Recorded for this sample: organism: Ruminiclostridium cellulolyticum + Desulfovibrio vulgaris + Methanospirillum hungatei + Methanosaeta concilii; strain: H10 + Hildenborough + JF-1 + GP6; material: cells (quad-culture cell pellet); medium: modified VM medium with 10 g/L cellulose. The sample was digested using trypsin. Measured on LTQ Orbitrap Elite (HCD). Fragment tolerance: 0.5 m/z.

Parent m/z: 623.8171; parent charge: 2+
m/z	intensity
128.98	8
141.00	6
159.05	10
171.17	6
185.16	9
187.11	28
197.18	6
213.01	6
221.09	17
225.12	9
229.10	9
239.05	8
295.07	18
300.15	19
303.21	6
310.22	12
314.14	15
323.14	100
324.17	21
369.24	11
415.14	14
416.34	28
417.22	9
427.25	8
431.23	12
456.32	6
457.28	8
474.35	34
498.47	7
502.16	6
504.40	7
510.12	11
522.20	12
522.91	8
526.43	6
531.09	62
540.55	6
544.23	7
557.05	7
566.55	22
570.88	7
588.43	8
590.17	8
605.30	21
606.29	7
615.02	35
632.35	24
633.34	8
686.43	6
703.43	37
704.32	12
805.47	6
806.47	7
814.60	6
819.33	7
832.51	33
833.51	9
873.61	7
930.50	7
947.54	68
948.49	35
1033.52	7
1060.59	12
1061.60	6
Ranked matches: {"DAIDEATDLRK": "99%"}
Modifications: none
Precursor mass error: -0.4 ppm
Bonds covered: 8 of 10
Organism: Ruminiclostridium cellulolyticum
Measured neutral mass: 1245.620 Da
Peptide ends: one end was not made by the enzyme
Residues the ladder does not order: T7-D8, R10-K11
Peak assignments: 303.21 is y2, 416.34 is y3, 632.35 is y5, 703.43 is y6, 832.51 is y7, 947.54 is y8, 474.35 is y8++, 1060.59 is y9, 531.09 is y9++, 566.55 is y10++, 187.11 is b2, 300.15 is b3, 415.14 is b4, 544.23 is b5, 686.43 is y6-NH3, 814.60 is y7-H2O, 930.50 is y8-NH3, 159.05 is a2, 615.02 is precursor-H2O++, 417.22 is y3 M+1, 633.34 is y5 M+1, 704.32 is y6 M+1, 833.51 is y7 M+1, 948.49 is y8 M+1, 1061.60 is y9 M+1